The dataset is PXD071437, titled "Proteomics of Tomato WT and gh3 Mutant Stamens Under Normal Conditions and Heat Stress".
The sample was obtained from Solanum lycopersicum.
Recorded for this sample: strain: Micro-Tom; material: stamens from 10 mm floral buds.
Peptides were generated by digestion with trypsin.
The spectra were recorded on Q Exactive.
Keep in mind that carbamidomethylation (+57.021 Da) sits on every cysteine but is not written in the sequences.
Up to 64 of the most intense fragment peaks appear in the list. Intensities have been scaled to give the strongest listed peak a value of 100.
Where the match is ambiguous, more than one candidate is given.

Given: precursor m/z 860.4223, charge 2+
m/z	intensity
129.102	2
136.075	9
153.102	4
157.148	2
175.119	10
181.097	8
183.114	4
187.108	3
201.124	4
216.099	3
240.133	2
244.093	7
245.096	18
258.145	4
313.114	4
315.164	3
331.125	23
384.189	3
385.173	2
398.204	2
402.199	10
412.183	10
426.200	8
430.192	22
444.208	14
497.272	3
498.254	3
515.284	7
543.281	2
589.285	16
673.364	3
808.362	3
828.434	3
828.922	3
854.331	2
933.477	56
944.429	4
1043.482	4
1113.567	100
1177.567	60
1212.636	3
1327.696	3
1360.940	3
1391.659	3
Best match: ISGADVPM(+15.99)PYAANLER
P(correct): 0.99
Chemical formula: C74H118N20O25S
Calculated mass: 1718.8298 Da
Error: +0.2 ppm
Explained intensity: 78%
Bond coverage: 8 of 15
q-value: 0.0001
Precursor neutral mass: 1718.830 Da
Order not fixed by the main ion series: I1-S2, P7-M8, P9-Y10, A11-E15
Assigned peaks:
* 175.119 = y1
* 673.364 = y6
* 933.477 = y8
* 1177.567 = y10
* 589.285 = y10^2+
* 1391.659 = y12
* 201.124 = b2
* 258.145 = b3
* 444.208 = b5
* 543.281 = b6
* 1113.567 = y10-64
* 1212.636 = y11-64
* 183.114 = b2-18
* 240.133 = b3-18
* 426.200 = b5-18
* 515.284 = a6
* 216.099 = int SGA
* 244.093 = int GAD
* 245.096 = int PM(+15.99)
* 331.125 = int SGAD
* 136.075 = immonium Y